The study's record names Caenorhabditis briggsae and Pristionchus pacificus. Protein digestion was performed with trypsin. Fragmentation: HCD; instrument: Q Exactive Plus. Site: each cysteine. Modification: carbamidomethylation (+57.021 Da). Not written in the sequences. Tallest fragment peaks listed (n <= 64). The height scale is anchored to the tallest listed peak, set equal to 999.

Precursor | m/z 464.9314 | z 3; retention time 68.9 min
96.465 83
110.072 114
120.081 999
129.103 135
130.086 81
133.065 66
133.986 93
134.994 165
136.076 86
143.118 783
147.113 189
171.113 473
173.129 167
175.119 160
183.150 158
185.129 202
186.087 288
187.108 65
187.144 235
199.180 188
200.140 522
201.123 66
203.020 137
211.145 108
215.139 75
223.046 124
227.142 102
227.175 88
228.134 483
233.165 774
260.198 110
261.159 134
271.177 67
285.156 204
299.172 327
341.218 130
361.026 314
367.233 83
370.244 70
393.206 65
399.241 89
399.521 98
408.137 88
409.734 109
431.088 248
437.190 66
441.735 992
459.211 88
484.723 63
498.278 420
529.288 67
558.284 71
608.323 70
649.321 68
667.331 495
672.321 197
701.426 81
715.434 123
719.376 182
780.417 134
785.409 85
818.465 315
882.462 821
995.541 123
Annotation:
175.119: y1 +R
459.211: y3 +M[Oxidation]H
558.284: y4 +V
672.321: y5 +N
785.409: y6 +L
393.206: y6 2+
882.462: y7 +P
441.735: y7 2+
995.541: y8 +L
498.278: y8 2+
171.113: b2 +VA
285.156: b3 +N
608.323: y5-CH4SO
818.465: y7-CH4SO
409.734: y7-CH4SO 2+
143.118: a2
299.172: int(ANI)
341.218: int(NIL)
110.072: immonium H
First choice: VANILPLNVM[Oxidation]HR
How sure: 0.99
Mods: oxidation on M10
Elemental formula: C61H105N19O16S
Precursor error: +1.2 ppm
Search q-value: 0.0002
Order not fixed by the main ion series: V1-A2, M10-H11